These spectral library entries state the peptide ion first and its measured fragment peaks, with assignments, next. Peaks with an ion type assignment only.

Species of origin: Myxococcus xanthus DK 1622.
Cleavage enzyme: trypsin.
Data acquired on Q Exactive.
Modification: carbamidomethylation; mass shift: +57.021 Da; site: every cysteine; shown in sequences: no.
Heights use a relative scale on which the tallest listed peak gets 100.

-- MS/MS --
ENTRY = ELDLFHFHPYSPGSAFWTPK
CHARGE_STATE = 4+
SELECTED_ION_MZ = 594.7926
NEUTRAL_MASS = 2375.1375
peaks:
215.139/25 "a2"
224.103/16 "int. SPG-H2O"
225.122/9 "b2-H2O"
233.127/9 "int. PY-CO"
242.112/11 "int. SPG"
244.166/100 "y2"
261.121/12 "int. PY"
285.133/9 "int. FH"
327.203/3 "y3-H2O"
334.153/3 "int. FW"
339.681/9 "y5++"
340.147/8 "b3-H2O"
345.213/27 "y3"
348.153/13 "int. PYS"
358.161/4 "b3"
453.231/4 "b4-H2O"
513.283/16 "y4-H2O"
531.293/38 "y4"
678.358/37 "y5"
684.825/18 "b11-H2O++"
693.821/4 "b11++"
737.357/7 "b6-H2O"
749.389/12 "y6"
805.366/10 "b14-H2O++"
836.421/7 "y7"
893.440/4 "y8"
1021.486/20 "b8-H2O"
1039.485/13 "b8"
1368.643/6 "b11-H2O"
Posterior probability: 99%